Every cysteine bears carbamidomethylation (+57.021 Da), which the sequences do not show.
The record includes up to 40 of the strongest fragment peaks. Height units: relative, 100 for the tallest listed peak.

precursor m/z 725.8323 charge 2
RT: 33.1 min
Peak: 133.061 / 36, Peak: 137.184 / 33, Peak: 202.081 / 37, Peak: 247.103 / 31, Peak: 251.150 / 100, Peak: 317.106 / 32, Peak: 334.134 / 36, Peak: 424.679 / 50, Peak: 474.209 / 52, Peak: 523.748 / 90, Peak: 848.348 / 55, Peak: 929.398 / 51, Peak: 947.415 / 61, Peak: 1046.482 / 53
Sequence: LHDEDHTVVASNN
Match confidence: secure
Modifications: none
Molecular formula: C59H91N19O24
Backbone bonds with an ion: 7 of 12
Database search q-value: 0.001
Source protein: Propionyl-CoA carboxylase alpha chain, mitochondrial (Pcca, Q91ZA3)
Taxon: Mus musculus
Neutral mass: 1449.650 Da
Termini: one end was not made by the enzyme
Residues the ladder does not order: L1-H2, D3-T7
Explained peaks: {"y1": 133.061, "int(SN)": 202.081, "y2": 247.103, "b2": 251.150, "y3-NH3": 317.106, "y3": 334.134, "b7++": 424.679, "b8++": 474.209, "b9++": 523.748, "b7": 848.348, "b8-H2O": 929.398, "b8": 947.415, "b9": 1046.482}

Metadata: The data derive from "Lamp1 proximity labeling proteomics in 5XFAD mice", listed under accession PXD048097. This one is from Mus musculus. Peptides were produced with trypsin as the protease. Spectra were acquired by HCD fragmentation; the instrument was Q Exactive.